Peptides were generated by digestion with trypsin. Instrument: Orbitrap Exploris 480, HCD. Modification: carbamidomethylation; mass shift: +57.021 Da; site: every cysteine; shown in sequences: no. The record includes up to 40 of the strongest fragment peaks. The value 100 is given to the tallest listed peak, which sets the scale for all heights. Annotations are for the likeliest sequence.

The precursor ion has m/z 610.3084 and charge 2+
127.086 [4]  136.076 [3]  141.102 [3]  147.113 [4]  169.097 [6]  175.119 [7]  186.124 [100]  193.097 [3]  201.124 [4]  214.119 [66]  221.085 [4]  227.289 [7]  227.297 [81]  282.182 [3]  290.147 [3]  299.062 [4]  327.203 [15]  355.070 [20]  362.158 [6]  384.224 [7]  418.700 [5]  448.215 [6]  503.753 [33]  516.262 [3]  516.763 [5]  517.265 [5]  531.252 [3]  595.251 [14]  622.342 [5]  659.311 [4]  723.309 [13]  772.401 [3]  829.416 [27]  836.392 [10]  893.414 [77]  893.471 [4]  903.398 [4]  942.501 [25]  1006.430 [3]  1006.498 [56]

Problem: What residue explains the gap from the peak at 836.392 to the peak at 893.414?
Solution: The gap is 57.022, which matches glycine (G), residue mass 57.021.

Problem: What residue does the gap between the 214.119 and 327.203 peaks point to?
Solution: They sit 113.084 apart, and that matches leucine or isoleucine (L/I) (residue mass 113.084).

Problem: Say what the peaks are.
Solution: 175.119 -> y1 +R, 290.147 -> y2 +N(+0.98), 448.215 -> y4 +GT, 595.251 -> y5 +M(+15.99), 723.309 -> y6 +Q, 362.158 -> y6^2+, 836.392 -> y7 +L, 418.700 -> y7^2+, 893.414 -> y8 +G, 1006.498 -> y9 +I, 503.753 -> y9^2+, 214.119 -> b2 +NV, 327.203 -> b3 +I, 384.224 -> b4 +G, 772.401 -> b7 +LQM(+15.99), 829.416 -> b8 +G, 531.252 -> y5-CH4SO, 659.311 -> y6-CH4SO, 942.501 -> y9-CH4SO, 186.124 -> a2

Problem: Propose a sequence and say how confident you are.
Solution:
1) NVIGLQM(+15.99)GTN(+0.98)R	0.98